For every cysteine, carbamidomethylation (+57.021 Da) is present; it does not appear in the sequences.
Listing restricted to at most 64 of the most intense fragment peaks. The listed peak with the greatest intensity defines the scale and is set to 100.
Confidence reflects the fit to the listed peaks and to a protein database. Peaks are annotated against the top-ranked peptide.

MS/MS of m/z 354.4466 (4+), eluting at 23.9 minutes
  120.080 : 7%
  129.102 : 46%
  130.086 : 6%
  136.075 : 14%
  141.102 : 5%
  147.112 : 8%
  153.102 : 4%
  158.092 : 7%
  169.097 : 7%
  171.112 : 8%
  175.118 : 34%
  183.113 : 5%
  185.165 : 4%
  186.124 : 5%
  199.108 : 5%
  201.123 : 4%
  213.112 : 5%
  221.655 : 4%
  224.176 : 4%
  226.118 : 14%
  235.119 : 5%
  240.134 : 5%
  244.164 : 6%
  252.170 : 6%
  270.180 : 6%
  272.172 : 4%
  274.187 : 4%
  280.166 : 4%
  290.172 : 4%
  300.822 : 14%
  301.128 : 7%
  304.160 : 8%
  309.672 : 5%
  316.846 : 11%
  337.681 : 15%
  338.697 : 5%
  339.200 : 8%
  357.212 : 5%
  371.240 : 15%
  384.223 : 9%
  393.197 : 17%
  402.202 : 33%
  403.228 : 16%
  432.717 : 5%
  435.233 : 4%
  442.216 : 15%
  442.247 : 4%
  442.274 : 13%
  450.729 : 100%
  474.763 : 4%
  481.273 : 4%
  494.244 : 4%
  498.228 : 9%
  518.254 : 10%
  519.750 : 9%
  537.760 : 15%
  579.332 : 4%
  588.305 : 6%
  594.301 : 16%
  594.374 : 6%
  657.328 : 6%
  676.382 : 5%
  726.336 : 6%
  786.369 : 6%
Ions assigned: 450.729 (y7++), 175.118 (y1), 402.202 (y6++), 393.197 (y6-H2O++), 403.228 (y3), 594.301 (y10++), 442.216 (y7-NH3++), 337.681 (y5++), 537.760 (y9++), 300.822 (y7+++), 518.254 (y4), 498.228 (PERD internal), 304.160 (y2), 158.092 (y1-NH3), 786.369 (y6-NH3), 726.336 (PERDVE internal), 657.328 (y5-NH3), 183.113 (LS-H2O internal), 201.123 (LS internal), 494.244 (y8++)
Likeliest peptide: VKLSSPERDVER (0.99)
Formula: C59H103N19O21
Calculated monoisotopic mass: 1413.7576 Da
Precursor mass error: -0.2 ppm
Matched intensity: 51%
Cleavages seen: 10 of 11
Precursor neutral mass: 1413.757 Da
Stretches of unproven order: V1-K2

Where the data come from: Organism of origin: Homo sapiens. Recorded for this sample: clinical group: histologically normal; time: fetal; material: liver; extract: basic reversed-phase peptide fractionation; method: basic reversed-phase fractionation, LTQ Orbitrap Elite; fraction: 15. Enzyme: trypsin. Fragment ions were generated by HCD.